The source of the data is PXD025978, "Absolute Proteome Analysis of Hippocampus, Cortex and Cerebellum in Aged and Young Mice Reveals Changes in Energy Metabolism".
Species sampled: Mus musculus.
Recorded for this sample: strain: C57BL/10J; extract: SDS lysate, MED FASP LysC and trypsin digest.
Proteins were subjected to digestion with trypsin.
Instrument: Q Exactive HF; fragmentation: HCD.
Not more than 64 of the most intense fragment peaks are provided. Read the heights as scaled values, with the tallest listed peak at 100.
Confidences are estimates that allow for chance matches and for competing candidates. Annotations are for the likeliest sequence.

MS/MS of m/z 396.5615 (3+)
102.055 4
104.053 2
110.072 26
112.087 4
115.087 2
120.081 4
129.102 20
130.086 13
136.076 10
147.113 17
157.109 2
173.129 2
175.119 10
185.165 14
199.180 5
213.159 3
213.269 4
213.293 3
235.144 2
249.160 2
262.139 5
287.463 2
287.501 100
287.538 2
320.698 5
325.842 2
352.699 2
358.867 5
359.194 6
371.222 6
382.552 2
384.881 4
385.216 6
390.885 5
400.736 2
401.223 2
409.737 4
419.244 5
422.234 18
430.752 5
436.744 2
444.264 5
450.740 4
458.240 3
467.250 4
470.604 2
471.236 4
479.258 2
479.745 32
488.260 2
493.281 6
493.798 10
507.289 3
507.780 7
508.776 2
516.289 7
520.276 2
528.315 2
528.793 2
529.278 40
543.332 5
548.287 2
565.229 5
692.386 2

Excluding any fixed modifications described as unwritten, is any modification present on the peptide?
No, there is none to report.

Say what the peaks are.
m/z 175.119: y1 +R
m/z 419.244: y3 +ML
m/z 548.287: y4 +E
m/z 352.699: y5++ +R
m/z 430.752: y6++ +R
m/z 287.501: y6+++
m/z 488.260: y7++ +D
m/z 325.842: y7+++
m/z 358.867: y8+++ +V
m/z 213.159: b2 +LV
m/z 320.698: b5++ +DRR
m/z 385.216: b6++ +E
m/z 450.740: b7++ +M
m/z 507.289: b8++ +L
m/z 157.109: y1-H2O
m/z 422.234: y6-NH3++
m/z 479.258: y7-H2O++
m/z 479.745: y7-NH3++
m/z 528.793: y8-H2O++
m/z 529.278: y8-NH3++
m/z 185.165: a2
m/z 390.885: precursor-NH3+++
m/z 102.055: imm(E)
m/z 104.053: imm(M)
m/z 112.087: imm(R-NH3)

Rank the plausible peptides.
{"LVDRREMLR": "99%"}